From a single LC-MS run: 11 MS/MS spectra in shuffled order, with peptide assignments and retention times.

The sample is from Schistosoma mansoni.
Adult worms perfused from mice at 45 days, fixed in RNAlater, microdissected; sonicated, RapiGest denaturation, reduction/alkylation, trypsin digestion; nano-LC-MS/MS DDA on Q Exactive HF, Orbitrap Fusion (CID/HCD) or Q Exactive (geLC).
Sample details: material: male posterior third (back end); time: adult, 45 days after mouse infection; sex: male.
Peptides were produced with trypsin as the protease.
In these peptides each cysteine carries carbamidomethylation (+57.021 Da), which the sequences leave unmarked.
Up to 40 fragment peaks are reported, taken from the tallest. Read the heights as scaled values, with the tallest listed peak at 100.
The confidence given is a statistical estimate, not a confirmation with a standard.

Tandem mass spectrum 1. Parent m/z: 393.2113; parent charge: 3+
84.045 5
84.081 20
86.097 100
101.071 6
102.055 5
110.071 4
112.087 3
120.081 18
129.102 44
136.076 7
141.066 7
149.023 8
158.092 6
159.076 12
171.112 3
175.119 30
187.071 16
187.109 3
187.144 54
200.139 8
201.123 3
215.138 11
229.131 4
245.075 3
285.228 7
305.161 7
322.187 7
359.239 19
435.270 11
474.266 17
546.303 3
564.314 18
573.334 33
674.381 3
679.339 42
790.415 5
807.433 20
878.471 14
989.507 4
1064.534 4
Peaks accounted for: Imm-E-H2O = 84.045; Imm-K-NH3 = 84.081; Imm-L/I = 86.097; Imm-E = 102.055; Imm-R-NH3 = 112.087; Imm-F = 120.081; y1-NH3 = 158.092; int. GE-CO = 159.076; b2 = 171.112; y1 = 175.119; int. GE = 187.071; int. AK = 200.139; int. DE = 245.075; y2-NH3 = 305.161; y2 = 322.187; y3 = 435.270; y4-H2O = 546.303; y4 = 564.314; y5 = 679.339; y6-NH3 = 790.415; y6 = 807.433; y7 = 878.471; y8-H2O = 989.507; y9 = 1064.534
Candidates:
1. IGEAKDELFR (prob. 99%)
Eluted at 48.6 min

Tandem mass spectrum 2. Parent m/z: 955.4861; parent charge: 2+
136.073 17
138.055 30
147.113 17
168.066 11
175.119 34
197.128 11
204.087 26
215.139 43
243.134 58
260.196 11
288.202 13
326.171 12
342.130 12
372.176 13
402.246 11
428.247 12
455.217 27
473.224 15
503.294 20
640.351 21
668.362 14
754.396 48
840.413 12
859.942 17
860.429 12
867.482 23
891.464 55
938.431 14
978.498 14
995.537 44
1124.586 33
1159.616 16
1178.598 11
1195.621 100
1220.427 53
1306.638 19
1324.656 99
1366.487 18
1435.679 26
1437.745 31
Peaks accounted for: y1 = 175.119; a2 = 215.139; b2 = 243.134; y2 = 288.202; b3 = 372.176; y3 = 402.246; b4-H2O = 455.217; b4 = 473.224; y4 = 503.294; y5 = 640.351; y6 = 754.396; y7 = 867.482; y8 = 995.537; y9 = 1124.586; y10-NH3 = 1178.598; y10 = 1195.621; y11-H2O = 1306.638; y11 = 1324.656; y12 = 1437.745
Candidates:
1. LEETLEAEQLNHTNLR (prob. 99%)
Eluted at 78.5 min

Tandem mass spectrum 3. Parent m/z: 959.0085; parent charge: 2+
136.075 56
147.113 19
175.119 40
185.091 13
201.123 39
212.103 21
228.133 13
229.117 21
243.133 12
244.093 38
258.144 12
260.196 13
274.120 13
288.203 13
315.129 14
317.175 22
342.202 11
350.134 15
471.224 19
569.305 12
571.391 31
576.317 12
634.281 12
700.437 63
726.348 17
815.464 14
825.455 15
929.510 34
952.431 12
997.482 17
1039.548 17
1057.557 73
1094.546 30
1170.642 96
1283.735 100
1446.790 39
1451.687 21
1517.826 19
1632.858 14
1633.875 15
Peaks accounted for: Imm-Y = 136.075; y1 = 175.119; int. VQ = 228.133; int. QD = 244.093; y2 = 288.203; int. QDA = 315.129; int. DAY = 350.134; b5 = 471.224; y5 = 571.391; b6 = 634.281; y6 = 700.437; y7 = 815.464; y8 = 929.510; y9-H2O = 1039.548; y9 = 1057.557; y10 = 1170.642; y11 = 1283.735; y12 = 1446.790; y13 = 1517.826; y14 = 1632.858; y14 13C = 1633.875
Candidates:
1. GVQDAYILQNDEGLILR (prob. 99%)
Eluted at 148.7 min

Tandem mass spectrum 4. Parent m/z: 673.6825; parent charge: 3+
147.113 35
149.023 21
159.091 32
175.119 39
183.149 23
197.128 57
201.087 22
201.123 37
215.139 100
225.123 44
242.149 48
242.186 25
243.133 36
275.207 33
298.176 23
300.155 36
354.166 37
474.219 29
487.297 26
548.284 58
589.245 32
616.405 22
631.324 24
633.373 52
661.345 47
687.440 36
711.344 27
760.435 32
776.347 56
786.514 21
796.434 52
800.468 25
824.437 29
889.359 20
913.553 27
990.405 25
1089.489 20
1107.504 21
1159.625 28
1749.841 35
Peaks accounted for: y1 = 147.113; a2 = 215.139; b2-H2O = 225.123; b2 = 243.133; y2 = 275.207; int. EVA = 300.155; b3-H2O = 354.166; int. TKDE = 474.219; y5 = 616.405; y6 = 687.440; y7 = 786.514; y14(2+) = 824.437; y10 = 1159.625
Candidates:
1. ELEMQTKDEEVAEVLKK (prob. 99%)
Eluted at 80.6 min

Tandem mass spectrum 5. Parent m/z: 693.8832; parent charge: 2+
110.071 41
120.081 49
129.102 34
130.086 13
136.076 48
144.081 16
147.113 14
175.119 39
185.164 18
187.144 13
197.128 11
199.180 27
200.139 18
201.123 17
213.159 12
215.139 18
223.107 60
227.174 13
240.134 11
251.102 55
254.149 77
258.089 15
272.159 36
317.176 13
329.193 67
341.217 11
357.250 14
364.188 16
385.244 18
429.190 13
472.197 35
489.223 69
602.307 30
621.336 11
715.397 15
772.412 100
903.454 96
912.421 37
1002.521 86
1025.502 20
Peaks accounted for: y1 = 175.119; int. IV-CO = 185.164; int. LI-CO = 199.180; int. SL = 201.123; int. IV = 213.159; int. LI = 227.174; b3-H2O = 254.149; int. PC = 258.089; b3 = 272.159; a4 = 357.250; b4 = 385.244; y4-NH3 = 472.197; y4 = 489.223; y5 = 602.307; y6 = 715.397; y7 = 772.412; y8 = 903.454; y9 = 1002.521
Candidates:
1. ASLIVMGLLPCGR (prob. 99%)
Eluted at 147.3 min

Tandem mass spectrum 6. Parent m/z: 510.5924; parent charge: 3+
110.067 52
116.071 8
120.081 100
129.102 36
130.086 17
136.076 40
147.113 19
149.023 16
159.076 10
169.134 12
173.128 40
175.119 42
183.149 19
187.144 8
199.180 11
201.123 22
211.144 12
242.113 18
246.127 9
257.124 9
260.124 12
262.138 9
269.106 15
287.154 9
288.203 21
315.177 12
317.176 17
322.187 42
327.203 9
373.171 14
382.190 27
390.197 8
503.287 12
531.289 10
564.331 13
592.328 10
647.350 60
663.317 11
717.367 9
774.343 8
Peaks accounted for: Imm-F = 120.081; y1-H2O = 129.102; y1-NH3 = 130.086; y1 = 147.113; y2 = 262.138; y3-NH3 = 373.171; b3 = 382.190; y3 = 390.197; y4 = 503.287; a5 = 564.331; b5 = 592.328; y5 = 663.317; y6-NH3 = 774.343
Candidates:
1. IMHPLFQCLQDK (prob. 99%)
Eluted at 86.7 min

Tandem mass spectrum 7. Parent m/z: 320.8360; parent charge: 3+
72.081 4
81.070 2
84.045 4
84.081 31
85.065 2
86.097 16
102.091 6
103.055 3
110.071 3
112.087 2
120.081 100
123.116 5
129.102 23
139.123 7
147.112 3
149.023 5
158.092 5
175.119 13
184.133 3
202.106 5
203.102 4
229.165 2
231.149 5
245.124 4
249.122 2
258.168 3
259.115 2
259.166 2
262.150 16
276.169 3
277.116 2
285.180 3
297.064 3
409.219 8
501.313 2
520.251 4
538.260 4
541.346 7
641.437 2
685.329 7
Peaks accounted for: Imm-E-H2O = 84.045; Imm-K-NH3 = 84.081; Imm-R-NH3 = 112.087; Imm-F = 120.081; y1-NH3 = 158.092; y1 = 175.119; y2-NH3 = 245.124; int. FE-CO = 249.122; y2 = 262.150; b2 = 276.169; int. FE = 277.116; y3 = 409.219; y4-H2O = 520.251; y4 = 538.260; y5 = 685.329
Candidates:
1. FKFEFSR (prob. 99%)
Eluted at 66.8 min

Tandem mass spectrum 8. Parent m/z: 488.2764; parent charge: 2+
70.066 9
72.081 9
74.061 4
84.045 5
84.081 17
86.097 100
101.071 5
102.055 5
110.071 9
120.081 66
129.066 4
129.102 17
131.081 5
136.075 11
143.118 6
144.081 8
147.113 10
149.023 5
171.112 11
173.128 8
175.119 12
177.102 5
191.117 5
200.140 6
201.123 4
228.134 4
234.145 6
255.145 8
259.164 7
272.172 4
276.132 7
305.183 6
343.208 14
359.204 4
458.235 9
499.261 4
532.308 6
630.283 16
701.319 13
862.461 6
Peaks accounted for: Imm-V = 72.081; Imm-K-NH3 = 84.081; Imm-L/I = 86.097; y1-H2O = 129.102; a2 = 143.118; y1 = 147.113; b2 = 171.112; y2 = 234.145; y3 = 305.183; y5 = 532.308; y9 = 862.461
Candidates:
1. LGSSVNLASK (prob. 99%)
Eluted at 30.3 min

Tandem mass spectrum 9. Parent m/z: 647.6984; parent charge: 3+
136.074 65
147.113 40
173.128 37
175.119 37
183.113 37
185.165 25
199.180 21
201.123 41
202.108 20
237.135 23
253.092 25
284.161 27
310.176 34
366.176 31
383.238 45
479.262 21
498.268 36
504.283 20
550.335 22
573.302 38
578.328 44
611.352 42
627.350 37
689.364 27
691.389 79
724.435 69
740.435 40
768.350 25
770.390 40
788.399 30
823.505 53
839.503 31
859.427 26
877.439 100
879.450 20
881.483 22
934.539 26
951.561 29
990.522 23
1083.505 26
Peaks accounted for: y1 = 147.113; int. IDH = 366.176; y3 = 383.238; int. LIDH = 479.262; y4 = 498.268; b4 = 504.283; y5 = 611.352; y6 = 724.435; b7-H2O = 788.399; y7 = 823.505; b8-H2O = 859.427; b8 = 877.439; y8-NH3 = 934.539; y8 = 951.561; b9 = 990.522
Candidates:
1. KFEVNTSAIQVLIDHVK (prob. 99%)
Eluted at 147.5 min

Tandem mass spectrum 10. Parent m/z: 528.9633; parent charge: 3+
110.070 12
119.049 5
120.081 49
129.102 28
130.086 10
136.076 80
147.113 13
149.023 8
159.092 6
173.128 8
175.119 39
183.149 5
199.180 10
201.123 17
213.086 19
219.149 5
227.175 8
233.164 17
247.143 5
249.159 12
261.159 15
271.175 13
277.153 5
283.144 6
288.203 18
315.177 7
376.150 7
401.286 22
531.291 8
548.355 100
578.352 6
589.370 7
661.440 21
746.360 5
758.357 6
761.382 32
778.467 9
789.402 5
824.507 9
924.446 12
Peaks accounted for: Imm-F = 120.081; Imm-Y = 136.076; y1 = 175.119; int. LL-CO = 199.180; int. PD = 213.086; int. LL = 227.175; int. IF-CO = 233.164; int. YI-CO = 249.159; int. IF = 261.159; y2-NH3 = 271.175; int. YI = 277.153; y2 = 288.203; int. PDY = 376.150; y3 = 401.286; b5-H2O = 531.291; y4 = 548.355; y5 = 661.440; b7 = 761.382; y6 = 824.507; b8 = 924.446
Candidates:
1. KVGYTPDYIFLLR (prob. 99%)
Eluted at 134.6 min

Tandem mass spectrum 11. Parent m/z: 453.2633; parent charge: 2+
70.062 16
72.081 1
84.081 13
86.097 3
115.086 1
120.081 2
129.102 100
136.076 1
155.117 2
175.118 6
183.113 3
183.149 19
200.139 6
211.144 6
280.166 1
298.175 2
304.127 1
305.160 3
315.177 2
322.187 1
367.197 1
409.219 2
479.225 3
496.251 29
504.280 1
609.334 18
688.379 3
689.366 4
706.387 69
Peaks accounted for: Imm-K-NH3 = 84.081; Imm-L/I = 86.097; Imm-F = 120.081; y1 = 175.118; b2-NH3 = 183.113; int. PL-CO = 183.149; b2 = 200.139; int. PL = 211.144; b3-NH3 = 280.166; int. PLS = 298.175; y2-NH3 = 305.160; y2 = 322.187; y3 = 409.219; y4-NH3 = 479.225; y4 = 496.251; y5 = 609.334; y6-H2O = 688.379; y6-NH3 = 689.366; y6 = 706.387
Candidates:
1. AKPLSSFR (prob. 99%)
Eluted at 20.0 min